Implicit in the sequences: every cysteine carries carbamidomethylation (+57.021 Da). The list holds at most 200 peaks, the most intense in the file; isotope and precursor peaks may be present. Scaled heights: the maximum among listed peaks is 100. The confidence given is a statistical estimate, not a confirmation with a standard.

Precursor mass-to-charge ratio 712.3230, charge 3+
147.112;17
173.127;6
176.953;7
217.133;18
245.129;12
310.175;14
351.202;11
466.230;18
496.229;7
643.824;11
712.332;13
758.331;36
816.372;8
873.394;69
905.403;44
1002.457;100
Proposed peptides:
1. SLEHWYGPYPFYEDGFK (confidence 99%)
Error: -0.0 ppm | Intensity explained: 87% | Taxon: Flavobacterium johnsoniae | Neutral mass: 2133.947 Da
Assignments: 147.112 y1, 173.127 a2, 217.133 PF-CO internal, 245.129 PF internal, 351.202 y3, 466.230 y4, 758.331 y6, 816.372 b6, 873.394 b7, 905.403 y7, 1002.457 y8

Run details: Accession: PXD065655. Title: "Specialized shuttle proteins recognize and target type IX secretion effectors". Sampled organism(s): Flavobacterium johnsoniae. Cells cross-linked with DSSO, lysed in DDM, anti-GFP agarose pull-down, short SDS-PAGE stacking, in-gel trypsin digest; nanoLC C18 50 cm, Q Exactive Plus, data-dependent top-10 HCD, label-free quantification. Sample details: strain: CJ1827 (streptomycin-resistant derivative of ATCC 17061); material: cell lysate; medium: Casitone Yeast Extract (CYE); extract: anti-GFP co-immunoprecipitation after DSSO cross-linking. Protein digestion was performed with trypsin. Data were collected on Q Exactive Plus. Fragment peaks have been charge-reduced to 1+ wherever their charge could be determined.